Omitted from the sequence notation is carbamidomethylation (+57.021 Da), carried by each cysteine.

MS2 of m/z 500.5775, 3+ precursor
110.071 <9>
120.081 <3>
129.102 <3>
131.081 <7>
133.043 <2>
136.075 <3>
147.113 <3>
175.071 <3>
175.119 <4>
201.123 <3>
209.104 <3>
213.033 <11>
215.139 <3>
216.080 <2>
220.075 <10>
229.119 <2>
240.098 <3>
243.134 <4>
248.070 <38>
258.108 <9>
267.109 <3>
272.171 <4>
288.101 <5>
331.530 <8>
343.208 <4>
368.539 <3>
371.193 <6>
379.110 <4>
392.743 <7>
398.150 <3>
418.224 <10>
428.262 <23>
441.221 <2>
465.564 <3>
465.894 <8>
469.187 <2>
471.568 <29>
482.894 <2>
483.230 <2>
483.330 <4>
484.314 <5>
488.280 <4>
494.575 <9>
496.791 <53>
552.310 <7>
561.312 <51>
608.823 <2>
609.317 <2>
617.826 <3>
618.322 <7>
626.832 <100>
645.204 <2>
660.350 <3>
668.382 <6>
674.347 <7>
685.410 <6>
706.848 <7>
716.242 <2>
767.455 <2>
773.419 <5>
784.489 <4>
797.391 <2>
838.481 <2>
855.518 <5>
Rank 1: SCMEHAVSAVRPR
Reliability: 0.99
Theoretical neutral mass: 1498.7133 Da
Mass error: -1.8 ppm
Share of listed intensity explained: 76%
Bonds covered: 9 of 12
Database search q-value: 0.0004
Protein match: Dehydrogenase/reductase 9 (DHRS9, A0A2U9AVC4)
Organism: Scophthalmus maximus
Order not shown by the fragments: S8-R11
Peaks accounted for:
y1: 175.119
y2: 272.171
y6: 685.410
y6++: 343.208
y7++: 392.743
y8: 855.518
y8++: 428.262
y9++: 496.791
y10++: 561.312
y11++: 626.832
y11+++: 418.224
y12++: 706.848
y12+++: 471.568
b2: 248.070
b3: 379.110
b6: 716.242
y6-NH3: 668.382
y7-NH3: 767.455
y9-NH3++: 488.280
y10-H2O++: 552.310
y11-H2O++: 617.826
y11-NH3++: 618.322
a2: 220.075
parent-H2O+++: 494.575
internal-HA: 209.104
internal-EH: 267.109
internal-MEH: 398.150
internal-MEHA: 469.187
imm. H: 110.071
imm. C(cam): 133.043

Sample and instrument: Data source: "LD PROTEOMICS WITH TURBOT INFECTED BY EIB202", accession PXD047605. In terms of species, the sample is from Scophthalmus maximus. Conditions of this sample: material: liver lipid droplets; time: 48 hours post-injection; treatment: PBS injection (control). The protease here was trypsin. Peptides were fragmented with HCD and the spectra were recorded on Q Exactive HF.